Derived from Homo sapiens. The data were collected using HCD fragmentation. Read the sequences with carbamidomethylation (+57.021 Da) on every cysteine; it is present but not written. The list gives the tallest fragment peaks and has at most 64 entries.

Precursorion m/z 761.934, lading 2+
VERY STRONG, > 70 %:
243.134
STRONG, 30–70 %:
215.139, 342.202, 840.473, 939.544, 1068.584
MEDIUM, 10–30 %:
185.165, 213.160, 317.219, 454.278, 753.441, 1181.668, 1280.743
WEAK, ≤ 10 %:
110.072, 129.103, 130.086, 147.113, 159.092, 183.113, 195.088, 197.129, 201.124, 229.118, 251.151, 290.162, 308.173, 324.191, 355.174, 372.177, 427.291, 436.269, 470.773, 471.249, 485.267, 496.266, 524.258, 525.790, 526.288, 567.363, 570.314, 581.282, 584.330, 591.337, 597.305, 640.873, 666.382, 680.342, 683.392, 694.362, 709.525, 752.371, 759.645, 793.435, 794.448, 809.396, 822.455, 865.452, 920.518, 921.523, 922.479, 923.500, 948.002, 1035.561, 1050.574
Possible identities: {"LEVLEVSWLHGLK": 0.99}
Mods: none; Molecular formula: C72H115N17O19; Calculated mass: 1521.8555 Da; Protein match: Leucine-rich alpha-2-glycoprotein (LRG1, P02750); Residues: 152-164; Stretches of unproven order: L1-E2, G11-L12
Peak labels: imm(H) (110.072), y1-H2O (129.103), y1-NH3 (130.086), y1 (147.113), imm(W) (159.092), internal VL-CO (185.165), internal HG (195.088), internal EV-CO (201.124), internal VL (213.160), a2 (215.139), internal EV (229.118), b2 (243.134), internal LH (251.151), internal LHG (308.173), y3 (317.219), b3-H2O (324.191), b3 (342.202), y4-H2O (436.269), y4 (454.278), internal EVLE (471.249), y9-H2O 2+ (525.790), y9-NH3 2+ (526.288), y5 (567.363), b5 (584.330), y10 2+ (591.337), y11 2+ (640.873), b6 (683.392), y6 (753.441), y7 (840.473), y8-H2O (921.523), y8 (939.544), y9-H2O (1050.574), y9 (1068.584), y10 (1181.668), y11 (1280.743)